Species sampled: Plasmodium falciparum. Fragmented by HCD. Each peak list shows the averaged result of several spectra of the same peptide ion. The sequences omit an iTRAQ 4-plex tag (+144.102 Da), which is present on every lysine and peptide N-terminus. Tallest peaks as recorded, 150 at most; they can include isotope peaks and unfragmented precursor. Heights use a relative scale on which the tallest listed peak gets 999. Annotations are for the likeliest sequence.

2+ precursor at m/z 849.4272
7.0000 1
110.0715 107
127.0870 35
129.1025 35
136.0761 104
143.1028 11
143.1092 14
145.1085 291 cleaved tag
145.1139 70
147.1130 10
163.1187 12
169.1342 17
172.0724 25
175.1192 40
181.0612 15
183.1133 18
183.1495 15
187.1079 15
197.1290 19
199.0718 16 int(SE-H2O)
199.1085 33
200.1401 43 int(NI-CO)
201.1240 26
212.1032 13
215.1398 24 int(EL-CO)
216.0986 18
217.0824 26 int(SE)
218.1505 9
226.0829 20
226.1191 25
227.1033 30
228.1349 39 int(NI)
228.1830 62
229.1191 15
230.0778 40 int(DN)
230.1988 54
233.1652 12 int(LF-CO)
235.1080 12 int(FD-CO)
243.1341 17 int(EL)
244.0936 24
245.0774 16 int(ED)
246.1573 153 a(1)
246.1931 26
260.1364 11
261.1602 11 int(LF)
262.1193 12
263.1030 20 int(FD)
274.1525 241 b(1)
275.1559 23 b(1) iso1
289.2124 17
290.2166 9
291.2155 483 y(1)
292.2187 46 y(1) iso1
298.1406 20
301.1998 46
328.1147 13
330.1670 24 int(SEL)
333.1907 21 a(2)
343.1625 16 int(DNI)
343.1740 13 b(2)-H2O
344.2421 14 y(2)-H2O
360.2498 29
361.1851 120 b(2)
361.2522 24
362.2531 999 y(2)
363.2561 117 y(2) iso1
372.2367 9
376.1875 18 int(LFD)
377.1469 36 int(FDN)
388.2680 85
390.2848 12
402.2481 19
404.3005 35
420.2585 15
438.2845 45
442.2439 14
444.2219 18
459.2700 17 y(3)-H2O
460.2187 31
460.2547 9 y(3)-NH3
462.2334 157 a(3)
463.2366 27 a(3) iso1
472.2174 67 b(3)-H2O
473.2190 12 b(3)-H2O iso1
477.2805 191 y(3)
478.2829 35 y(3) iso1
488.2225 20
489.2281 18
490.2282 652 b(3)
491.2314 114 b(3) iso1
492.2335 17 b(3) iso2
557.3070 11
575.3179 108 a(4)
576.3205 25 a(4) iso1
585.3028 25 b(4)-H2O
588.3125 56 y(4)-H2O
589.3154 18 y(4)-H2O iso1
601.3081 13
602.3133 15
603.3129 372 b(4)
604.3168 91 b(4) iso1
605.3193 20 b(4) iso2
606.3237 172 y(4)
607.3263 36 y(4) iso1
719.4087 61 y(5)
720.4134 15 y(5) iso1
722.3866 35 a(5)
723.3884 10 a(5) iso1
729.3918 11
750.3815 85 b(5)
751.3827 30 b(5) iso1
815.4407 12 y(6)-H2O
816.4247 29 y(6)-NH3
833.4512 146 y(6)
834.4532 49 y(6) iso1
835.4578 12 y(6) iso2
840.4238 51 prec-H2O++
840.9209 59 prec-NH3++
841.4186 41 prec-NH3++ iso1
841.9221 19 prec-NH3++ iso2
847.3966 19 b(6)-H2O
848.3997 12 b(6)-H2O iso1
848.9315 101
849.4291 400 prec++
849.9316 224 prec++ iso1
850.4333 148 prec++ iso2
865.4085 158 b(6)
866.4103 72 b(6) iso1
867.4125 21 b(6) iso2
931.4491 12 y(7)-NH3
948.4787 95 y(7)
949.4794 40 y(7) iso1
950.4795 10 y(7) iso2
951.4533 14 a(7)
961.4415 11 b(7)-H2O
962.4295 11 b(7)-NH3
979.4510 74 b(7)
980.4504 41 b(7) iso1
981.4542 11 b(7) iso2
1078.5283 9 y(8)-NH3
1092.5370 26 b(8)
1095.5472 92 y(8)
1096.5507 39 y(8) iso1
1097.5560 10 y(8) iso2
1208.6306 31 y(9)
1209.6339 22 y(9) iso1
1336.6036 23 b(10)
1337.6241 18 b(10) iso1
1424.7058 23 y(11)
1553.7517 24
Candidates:
1. ESELFDNIEDAK (0.99)
Calculated mass: 1696.8399 Da
Bond coverage: 11 of 11